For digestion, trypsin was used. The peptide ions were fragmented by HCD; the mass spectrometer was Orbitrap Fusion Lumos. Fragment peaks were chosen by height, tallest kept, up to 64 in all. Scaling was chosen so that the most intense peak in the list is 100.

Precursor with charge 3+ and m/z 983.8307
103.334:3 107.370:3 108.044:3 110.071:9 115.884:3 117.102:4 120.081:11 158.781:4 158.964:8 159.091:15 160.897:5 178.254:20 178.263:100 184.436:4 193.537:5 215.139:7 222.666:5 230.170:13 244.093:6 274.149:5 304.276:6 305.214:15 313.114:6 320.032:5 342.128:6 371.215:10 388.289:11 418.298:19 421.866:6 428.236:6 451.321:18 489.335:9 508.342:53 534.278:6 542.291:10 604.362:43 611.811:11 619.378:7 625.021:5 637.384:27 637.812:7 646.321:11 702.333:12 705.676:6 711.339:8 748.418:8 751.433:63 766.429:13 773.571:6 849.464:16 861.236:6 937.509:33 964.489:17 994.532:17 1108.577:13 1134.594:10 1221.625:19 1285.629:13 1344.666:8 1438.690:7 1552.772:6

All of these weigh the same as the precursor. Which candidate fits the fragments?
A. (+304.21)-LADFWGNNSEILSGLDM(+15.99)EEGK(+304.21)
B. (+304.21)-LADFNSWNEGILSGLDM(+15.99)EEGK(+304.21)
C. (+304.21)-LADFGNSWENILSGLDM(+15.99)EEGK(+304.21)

A.

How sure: high
Assignments: 120.081 = imm(F), 159.091 = imm(W), 305.214 = cleaved tag, 418.298 = b1, 451.321 = y1, 489.335 = b2, 508.342 = y2, 604.362 = b3, 619.378 = y3-H2O, 637.384 = y3, 748.418 = y4-H2O, 751.433 = b4, 766.429 = y4, 849.464 = y5-CH4SO, 937.509 = b5, 964.489 = y6-CH4SO, 994.532 = b6, 1108.577 = b7, 1134.594 = y8-CH4SO, 1221.625 = y9-CH4SO, 1285.629 = y9, 1438.690 = b10